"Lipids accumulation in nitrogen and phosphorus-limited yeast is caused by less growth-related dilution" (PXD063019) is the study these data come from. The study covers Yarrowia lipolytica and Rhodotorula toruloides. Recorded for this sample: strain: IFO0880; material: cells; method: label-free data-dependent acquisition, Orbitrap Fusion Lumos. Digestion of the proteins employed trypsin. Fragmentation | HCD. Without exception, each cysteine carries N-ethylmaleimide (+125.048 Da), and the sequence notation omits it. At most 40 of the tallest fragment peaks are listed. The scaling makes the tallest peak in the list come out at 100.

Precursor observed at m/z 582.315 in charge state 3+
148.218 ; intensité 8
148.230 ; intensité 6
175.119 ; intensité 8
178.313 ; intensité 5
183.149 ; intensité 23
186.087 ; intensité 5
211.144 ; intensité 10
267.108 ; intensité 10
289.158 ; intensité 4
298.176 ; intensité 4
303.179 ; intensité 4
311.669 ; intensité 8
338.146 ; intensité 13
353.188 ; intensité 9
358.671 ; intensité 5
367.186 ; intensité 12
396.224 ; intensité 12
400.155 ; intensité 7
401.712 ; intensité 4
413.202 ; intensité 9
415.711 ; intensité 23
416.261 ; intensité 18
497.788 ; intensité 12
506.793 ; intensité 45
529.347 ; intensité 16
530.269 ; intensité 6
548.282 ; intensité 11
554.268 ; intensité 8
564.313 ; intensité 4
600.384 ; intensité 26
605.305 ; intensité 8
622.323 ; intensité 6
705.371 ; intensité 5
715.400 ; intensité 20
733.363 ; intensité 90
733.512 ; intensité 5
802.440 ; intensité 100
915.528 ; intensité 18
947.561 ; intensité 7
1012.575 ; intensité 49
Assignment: EHAPLGQPLSDAILQR
Confidence: 99%
Also possible: -
Formula: C76H125N23O24
Theoretical neutral mass: 1743.9268 Da
Share of listed intensity explained: 84%
Neutral mass: 1743.923 Da
Stretches of unproven order: E1-H2, P4-L5, S10-D11
Annotated peaks: 802.440 y7, 733.363 b7, 1012.575 y9, 506.793 y9++, 600.384 y5, 415.711 b8++, 183.149 internal PL-CO, 416.261 y3, 915.528 y8, 529.347 y4, 338.146 b3, 396.224 internal PLGQ, 367.186 b7++, 497.788 y9-H2O++, 548.282 b5, 267.108 b2, 211.144 internal PL, 413.202 internal PLSD, 175.119 y1, 605.305 b6, 530.269 b5-H2O, 705.371 a7, 186.087 internal GQ, 358.671 b7-NH3++, 298.176 internal PLS, 303.179 y2